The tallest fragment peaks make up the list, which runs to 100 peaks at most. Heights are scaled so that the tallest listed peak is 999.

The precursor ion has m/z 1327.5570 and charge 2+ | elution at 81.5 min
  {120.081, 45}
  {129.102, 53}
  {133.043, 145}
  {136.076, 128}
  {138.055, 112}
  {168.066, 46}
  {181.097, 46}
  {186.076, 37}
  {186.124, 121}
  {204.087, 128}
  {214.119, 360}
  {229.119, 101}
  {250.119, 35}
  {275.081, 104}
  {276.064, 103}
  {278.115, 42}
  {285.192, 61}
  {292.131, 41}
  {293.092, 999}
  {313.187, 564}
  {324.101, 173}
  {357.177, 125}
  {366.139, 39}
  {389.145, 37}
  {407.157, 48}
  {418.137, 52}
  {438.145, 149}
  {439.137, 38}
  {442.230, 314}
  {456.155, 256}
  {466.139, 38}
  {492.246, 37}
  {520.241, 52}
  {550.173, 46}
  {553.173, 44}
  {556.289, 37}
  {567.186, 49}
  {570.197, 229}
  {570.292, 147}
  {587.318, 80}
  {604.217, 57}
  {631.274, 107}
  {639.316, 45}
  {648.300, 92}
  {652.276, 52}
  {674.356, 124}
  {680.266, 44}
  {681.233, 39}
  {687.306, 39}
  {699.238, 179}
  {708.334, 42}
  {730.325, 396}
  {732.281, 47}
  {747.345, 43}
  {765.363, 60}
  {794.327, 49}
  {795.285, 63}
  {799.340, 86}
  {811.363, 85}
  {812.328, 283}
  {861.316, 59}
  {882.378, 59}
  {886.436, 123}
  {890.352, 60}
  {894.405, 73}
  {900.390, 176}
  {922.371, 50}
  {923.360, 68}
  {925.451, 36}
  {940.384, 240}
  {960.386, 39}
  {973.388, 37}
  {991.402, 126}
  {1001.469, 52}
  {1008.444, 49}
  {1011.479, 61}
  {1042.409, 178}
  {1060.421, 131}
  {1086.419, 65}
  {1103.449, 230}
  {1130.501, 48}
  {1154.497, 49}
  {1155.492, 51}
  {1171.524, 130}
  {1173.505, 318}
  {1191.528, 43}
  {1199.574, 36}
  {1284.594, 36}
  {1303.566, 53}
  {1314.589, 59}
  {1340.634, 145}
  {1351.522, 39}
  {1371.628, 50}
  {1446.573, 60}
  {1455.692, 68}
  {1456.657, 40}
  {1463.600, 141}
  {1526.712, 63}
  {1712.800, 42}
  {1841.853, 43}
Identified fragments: 293.09 y2 +C[Carbamidomethyl]N; 456.16 y3 +Y; 570.20 y4 +N; 699.24 y5 +E; 812.33 y6 +L; 940.38 y7 +Q; 1103.45 y8 +Y; 1303.57 y10 +SL; 1463.60 y11 +C[Carbamidomethyl]; 214.12 b2 +[Carbamyl]-GI; 313.19 b3 +V; 442.23 b4 +E; 570.29 b5 +Q; 730.33 b6 +C[Carbamidomethyl]; 890.35 b7 +C[Carbamidomethyl]; 991.40 b8 +T; 1191.53 b10 +SI; 275.08 y2-H2O; 276.06 y2-NH3; 438.15 y3-H2O; 553.17 y4-NH3; 681.23 y5-H2O; 922.37 y7-H2O; 923.36 y7-NH3; 1086.42 y8-NH3; 1446.57 y11-NH3; 973.39 b8-H2O; 1060.42 b9-H2O; 1173.51 b10-H2O; 186.12 a2; 285.19 a3; 229.12 internal VE; 250.12 internal NY-CO; 278.12 internal NY; 292.13 internal YQ; 324.10 internal YC[Carbamidomethyl]; 357.18 internal VEQ; 389.15 internal ENY-H2O; 407.16 internal ENY; 418.14 internal EQC[Carbamidomethyl]; 492.25 internal SLYQ; 520.24 internal LENY; 550.17 internal QC[Carbamidomethyl]C[Carbamidomethyl]T; 567.19 internal ENYC[Carbamidomethyl]; 133.04 Imm-C(cam); 136.08 Imm-Y
Best match: [Carbamyl]-GIVEQC[Carbamidomethyl]C[Carbamidomethyl]TSIC[Carbamidomethyl]SLYQLENYC[Carbamidomethyl]N
Assignment confidence: 90%
Modifications: carbamylation on the N-terminus, carbamidomethylation on C6, carbamidomethylation on C7, carbamidomethylation on C11 and carbamidomethylation on C20 | Calculated monoisotopic mass: 2653.0917 Da | Error: +2.9 ppm | Species: Homo sapiens | Observed mass: 2653.099 Da

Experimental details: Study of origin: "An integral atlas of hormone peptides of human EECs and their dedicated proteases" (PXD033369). The biological material was derived from Homo sapiens. Conditions of this sample: genotype: PCSK1 and PCSK2 double knockout. Digestion of the proteins employed trypsin. MS used: Orbitrap Exploris 480.